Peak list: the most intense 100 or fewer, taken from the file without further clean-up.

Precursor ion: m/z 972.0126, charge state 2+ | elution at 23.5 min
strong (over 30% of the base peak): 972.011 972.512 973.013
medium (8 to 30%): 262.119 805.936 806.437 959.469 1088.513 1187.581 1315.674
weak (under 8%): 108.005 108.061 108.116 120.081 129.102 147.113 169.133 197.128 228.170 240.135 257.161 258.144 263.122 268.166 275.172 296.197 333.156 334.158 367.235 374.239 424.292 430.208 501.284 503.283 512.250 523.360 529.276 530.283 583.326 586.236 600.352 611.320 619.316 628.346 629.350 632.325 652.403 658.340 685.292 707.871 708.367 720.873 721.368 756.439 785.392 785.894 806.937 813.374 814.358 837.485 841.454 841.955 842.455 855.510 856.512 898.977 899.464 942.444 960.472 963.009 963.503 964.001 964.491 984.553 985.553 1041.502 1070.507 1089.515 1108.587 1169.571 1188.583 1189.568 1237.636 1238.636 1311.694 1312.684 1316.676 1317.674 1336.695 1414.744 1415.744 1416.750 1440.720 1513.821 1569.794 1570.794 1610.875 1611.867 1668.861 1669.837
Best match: FNAPVVKVEPTEEEVQK
Estimated probability: 99%
Share of listed intensity explained: 93%
Bonds covered: 13 of 16
Source protein: Translation initiation factor IF-2 (infB, F0RCH9)
Protein's organism: Cellulophaga lytica
Measured neutral mass: 1942.011 Da
Residues whose order the peaks leave open: F1-N2, P10-E12
Interpreted peaks:
* 147.113 = y1
* 275.172 = y2
* 374.239 = y3
* 503.283 = y4
* 632.325 = y5
* 959.469 = y8
* 1088.513 = y9
* 1187.581 = y10
* 1315.674 = y11
* 658.340 = y11(2+)
* 1414.744 = y12
* 707.871 = y12(2+)
* 1513.821 = y13
* 1610.875 = y14
* 805.936 = y14(2+)
* 841.454 = y15(2+)
* 262.119 = b2
* 333.156 = b3
* 430.208 = b4
* 529.276 = b5
* 628.346 = b6
* 756.439 = b7
* 855.510 = b8
* 984.553 = b9
* 1311.694 = b12
* 720.873 = b13(2+)
* 1569.794 = b14
* 785.392 = b14(2+)
* 1668.861 = b15
* 129.102 = y1-H2O
* 257.161 = y2-H2O
* 258.144 = y2-NH3
* 942.444 = y8-NH3
* 1070.507 = y9-H2O
* 1169.571 = y10-H2O
* 512.250 = b5-NH3
* 611.320 = b6-NH3
* 501.284 = a5
* 600.352 = a6
* 963.009 = precursor-H2O(2+)
* 963.503 = precursor-NH3(2+)
* 972.011 = precursor(2+)
* 169.133 = int PV-CO
* 197.128 = int PV
* 228.170 = int VK
* 268.166 = int APV
* 296.197 = int PVV
* 367.235 = int APVV
* 424.292 = int PVVK
* 523.360 = int PVVKV
* 586.236 = int PTEEE
* 652.403 = int PVVKVE
* 120.081 = Imm-F
* 263.122 = b2 isotope
* 334.158 = b3 isotope
* 530.283 = b5 isotope
* 629.350 = b6 isotope
* 708.367 = y12(2+) isotope
* 721.368 = b13(2+) isotope
* 785.894 = b14(2+) isotope
* 806.437 = y14(2+) isotope
* 806.937 = y14(2+) 2nd isotope
* 841.955 = y15(2+) isotope
* 842.455 = y15(2+) 2nd isotope
* 856.512 = b8 isotope
* 960.472 = y8 isotope
* 964.001 = precursor-NH3(2+) isotope
* 972.512 = precursor(2+) isotope
* 973.013 = precursor(2+) 2nd isotope
* 985.553 = b9 isotope
* 1089.515 = y9 isotope
* 1188.583 = y10 isotope
* 1316.676 = y11 isotope
* 1317.674 = y11 2nd isotope
* 1415.744 = y12 isotope
* 1416.750 = y12 2nd isotope
* 1570.794 = b14 isotope
* 1611.867 = y14 isotope

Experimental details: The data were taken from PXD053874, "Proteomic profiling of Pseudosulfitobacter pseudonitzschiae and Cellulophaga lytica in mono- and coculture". The study's record names Cellulophaga lytica and Pseudosulfitobacter pseudonitzschiae. Experimental condition: material: cells from agar colonies; medium: RMAR agar (1.2% agar). Digestion: trypsin. How were the spectra acquired? On Orbitrap Exploris 480, using HCD.